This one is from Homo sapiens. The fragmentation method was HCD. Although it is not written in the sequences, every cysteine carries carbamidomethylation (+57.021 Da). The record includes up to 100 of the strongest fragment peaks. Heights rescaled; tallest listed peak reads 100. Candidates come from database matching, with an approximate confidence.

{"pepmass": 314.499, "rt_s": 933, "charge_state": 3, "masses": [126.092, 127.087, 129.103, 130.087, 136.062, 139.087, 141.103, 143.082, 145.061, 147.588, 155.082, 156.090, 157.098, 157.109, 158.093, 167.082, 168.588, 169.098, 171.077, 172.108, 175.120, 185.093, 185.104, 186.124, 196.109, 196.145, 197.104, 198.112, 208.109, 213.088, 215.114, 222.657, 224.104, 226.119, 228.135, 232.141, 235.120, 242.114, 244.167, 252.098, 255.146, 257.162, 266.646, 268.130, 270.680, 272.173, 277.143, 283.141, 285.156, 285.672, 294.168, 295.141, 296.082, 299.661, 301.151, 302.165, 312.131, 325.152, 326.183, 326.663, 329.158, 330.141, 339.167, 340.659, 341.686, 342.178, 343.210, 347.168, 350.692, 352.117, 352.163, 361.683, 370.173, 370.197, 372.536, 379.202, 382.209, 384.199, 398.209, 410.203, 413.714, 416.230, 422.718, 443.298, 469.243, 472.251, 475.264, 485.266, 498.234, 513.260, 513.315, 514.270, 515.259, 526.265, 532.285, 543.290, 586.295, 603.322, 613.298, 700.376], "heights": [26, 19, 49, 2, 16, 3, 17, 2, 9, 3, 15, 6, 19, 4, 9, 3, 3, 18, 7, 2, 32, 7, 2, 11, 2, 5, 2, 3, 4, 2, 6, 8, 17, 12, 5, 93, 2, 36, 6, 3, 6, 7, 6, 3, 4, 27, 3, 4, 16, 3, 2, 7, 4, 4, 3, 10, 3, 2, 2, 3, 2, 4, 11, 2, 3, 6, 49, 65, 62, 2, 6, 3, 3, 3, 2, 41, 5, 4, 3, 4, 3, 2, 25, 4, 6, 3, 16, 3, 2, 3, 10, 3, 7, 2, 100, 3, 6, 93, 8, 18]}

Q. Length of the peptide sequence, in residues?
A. Peptide length = 10 residues.

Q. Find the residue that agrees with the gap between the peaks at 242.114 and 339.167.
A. The residue mass of proline (P) is 97.053, which matches the gap of 97.053.

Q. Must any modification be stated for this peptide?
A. None to report.

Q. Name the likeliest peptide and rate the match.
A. PSGPAGKDGR - 99%

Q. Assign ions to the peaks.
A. {"internal GP-CO": 127.087, "internal PA-CO": 141.103, "internal SG": 145.061, "internal GP": 155.082, "a2": 157.098, "y1-H2O": 157.109, "y1-NH3": 158.093, "b2-H2O": 167.082, "internal PA": 169.098, "y1": 175.120, "b2": 185.093, "internal GK": 186.124, "y2-NH3": 215.114, "b3-H2O": 224.104, "internal GPA": 226.119, "y2": 232.141, "b3": 242.114, "internal AGK": 257.162, "y5^2": 266.646, "internal GPAG": 283.141, "internal GKD": 301.151, "y6^2": 302.165, "y3-H2O": 329.158, "y3-NH3": 330.141, "b4": 339.167, "y7-H2O^2": 341.686, "y7-NH3^2": 342.178, "y3": 347.168, "y7^2": 350.692, "y8-H2O^2": 370.197, "y8^2": 379.202, "a5": 382.209, "b5": 410.203, "y9-H2O^2": 413.714, "y9^2": 422.718, "internal PAGKD": 469.243, "y4": 475.264, "y5-H2O": 514.270, "y5-NH3": 515.259, "internal PAGKDG": 526.265, "y5": 532.285, "y6-NH3": 586.295, "y6": 603.322, "y7": 700.376}

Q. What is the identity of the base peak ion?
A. m/z 532.285: y5, the last 5 residues (GKDGR), charge 1+.

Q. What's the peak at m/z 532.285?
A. The ion observed at m/z 532.285 is y5. It represents the last 5 residues (GKDGR), charge 1+.

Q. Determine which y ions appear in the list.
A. y1, y2, y3, y4, y5, y6, y7, y8 and y9.

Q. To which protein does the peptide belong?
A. Collagen alpha-2(I) chain (COL1A2, P08123), residues 1058 to 1067.